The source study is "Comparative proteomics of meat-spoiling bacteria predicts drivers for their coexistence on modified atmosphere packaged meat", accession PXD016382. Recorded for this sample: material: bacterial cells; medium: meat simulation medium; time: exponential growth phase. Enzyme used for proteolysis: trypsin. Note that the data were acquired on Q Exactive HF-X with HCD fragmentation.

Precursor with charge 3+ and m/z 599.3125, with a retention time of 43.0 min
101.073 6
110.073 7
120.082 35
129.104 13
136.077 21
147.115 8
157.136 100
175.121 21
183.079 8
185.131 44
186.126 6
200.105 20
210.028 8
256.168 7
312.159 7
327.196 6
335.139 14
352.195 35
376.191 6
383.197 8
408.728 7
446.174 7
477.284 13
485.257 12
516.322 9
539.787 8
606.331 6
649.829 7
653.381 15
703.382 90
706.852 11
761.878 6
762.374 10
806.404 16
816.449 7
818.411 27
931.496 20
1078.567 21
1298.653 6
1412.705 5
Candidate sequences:
#1 AIAQNGYFLDPESSKR (prob. 0.99)
Molecular formula: C79H122N22O26
Theoretical neutral mass: 1794.8901 Da
Backbone bonds with an ion: 11 of 15
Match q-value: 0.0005
Protein match: D-alanine--D-alanine ligase (ddl, A0AB35G139)
Location: 43-58
Taxon: Leuconostoc gelidum
Residues whose order the peaks leave open: A1-I2, G6-Y7, S13-K15
Peak assignments: 175.12 y(1) +R | 477.28 y(4) +SSK | 606.33 y(5) +E | 703.38 y(6) +P | 352.20 y(6)^2+ | 818.41 y(7) +D | 931.50 y(8) +L | 1078.57 y(9) +F | 539.79 y(9)^2+ | 1298.65 y(11) +GY | 649.83 y(11)^2+ | 1412.71 y(12) +N | 706.85 y(12)^2+ | 806.40 y(14)^2+ +AQ | 185.13 b(2) +AI | 256.17 b(3) +A | 761.88 y(13)-18^2+ | 762.37 y(13)-17^2+ | 157.14 a(2) | 200.11 internal-AQ | 335.14 internal-NGY | 376.19 internal-FLD | 101.07 imm. Q | 120.08 imm. F | 136.08 imm. Y